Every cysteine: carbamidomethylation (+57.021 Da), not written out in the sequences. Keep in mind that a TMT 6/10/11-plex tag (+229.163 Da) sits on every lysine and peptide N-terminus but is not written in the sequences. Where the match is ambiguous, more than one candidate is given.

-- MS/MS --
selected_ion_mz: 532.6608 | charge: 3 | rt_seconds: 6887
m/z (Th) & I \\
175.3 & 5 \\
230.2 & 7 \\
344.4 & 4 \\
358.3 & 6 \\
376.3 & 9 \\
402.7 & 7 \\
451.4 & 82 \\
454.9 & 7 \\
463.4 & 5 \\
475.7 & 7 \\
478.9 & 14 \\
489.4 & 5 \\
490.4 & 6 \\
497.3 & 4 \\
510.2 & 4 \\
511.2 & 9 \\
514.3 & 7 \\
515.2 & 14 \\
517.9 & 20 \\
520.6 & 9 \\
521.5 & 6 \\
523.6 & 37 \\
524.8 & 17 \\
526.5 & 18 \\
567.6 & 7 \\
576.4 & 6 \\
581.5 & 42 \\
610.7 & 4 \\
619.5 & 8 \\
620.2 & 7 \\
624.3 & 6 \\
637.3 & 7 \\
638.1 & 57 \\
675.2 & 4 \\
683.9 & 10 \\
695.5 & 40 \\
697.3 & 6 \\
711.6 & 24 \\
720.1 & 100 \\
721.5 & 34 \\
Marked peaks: y1+ 175.3; y5+ 695.5; b4++ 451.4; b5++ 524.8; b6++ 581.5; b7++ 638.1; b8++ 711.6
Matches: {"QKADFLIFR": "98%"}
Calculated mass: 1594.9601 Da | Precursor mass error: +0.3 ppm | Share of listed intensity explained: 40% | Protein: Dyslexia-associated protein KIAA0319-like protein (KIAA0319L, Q8IZA0) | Residues: 870-878 | Observed mass: 1594.961 Da

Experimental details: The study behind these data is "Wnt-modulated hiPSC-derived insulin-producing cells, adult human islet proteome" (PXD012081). Species sampled: Homo sapiens. Recorded for this sample: run type: fraction series; material: hiPSC-derived pancreatic endocrine cells and adult pancreatic islets (mixed in TMT pool); extract: basic pH reversed-phase peptide fraction. Digestion enzyme: trypsin. Tandem mass spectra were obtained on Orbitrap Fusion by means of CID fragmentation. The fragment scans are low resolution (about ±0.5 m/z).